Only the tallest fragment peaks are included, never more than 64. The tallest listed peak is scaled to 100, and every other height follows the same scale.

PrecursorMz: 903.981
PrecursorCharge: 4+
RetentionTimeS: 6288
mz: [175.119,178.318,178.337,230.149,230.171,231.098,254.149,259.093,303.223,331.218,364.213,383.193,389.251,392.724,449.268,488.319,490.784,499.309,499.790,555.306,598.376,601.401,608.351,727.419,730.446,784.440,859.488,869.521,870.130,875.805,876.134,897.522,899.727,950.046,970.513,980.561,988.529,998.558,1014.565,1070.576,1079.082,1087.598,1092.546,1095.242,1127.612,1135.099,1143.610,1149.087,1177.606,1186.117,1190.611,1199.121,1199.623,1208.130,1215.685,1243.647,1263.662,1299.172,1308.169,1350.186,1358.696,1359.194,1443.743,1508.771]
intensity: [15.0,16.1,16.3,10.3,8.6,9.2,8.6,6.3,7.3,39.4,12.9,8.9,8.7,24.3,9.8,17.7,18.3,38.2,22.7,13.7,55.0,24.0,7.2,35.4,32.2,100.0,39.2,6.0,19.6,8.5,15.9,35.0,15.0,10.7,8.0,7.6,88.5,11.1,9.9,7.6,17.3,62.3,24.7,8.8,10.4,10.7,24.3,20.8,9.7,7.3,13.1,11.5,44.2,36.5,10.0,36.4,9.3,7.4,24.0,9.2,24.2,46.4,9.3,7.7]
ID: TPAVEGLTEAEEEELRAELTK[TMT6plex]VEEEIVTLR
Chance of being right: 0.90
PTMs: a TMT 6/10/11-plex tag on K21; Calculated mass: 3611.8985 Da; Explained intensity: 27%; Cleavages seen: 8 of 29; Observed mass: 3611.895 Da; Residues whose order the peaks leave open: T1-K21, T28-L29
Annotation:
y_1	175.119
y_3	389.251
y_4	488.319
y_5	601.401
y_6	730.446
y_7	859.488
y_8	988.529
y_9	1087.598
b_21 2+	1263.662
b_22 3+	875.805
y_8-H2O	970.513
y_9-NH3	1070.576
prec-NH3 4+	899.727
intact tag	230.171
b_22 3+ isotope	876.134

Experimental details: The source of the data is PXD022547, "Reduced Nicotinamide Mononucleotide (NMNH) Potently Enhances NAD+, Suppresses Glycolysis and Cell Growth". The sample was taken from Homo sapiens. Digestion was done with trypsin. For these measurements the instrument was Orbitrap Fusion Lumos and fragmentation was done by HCD.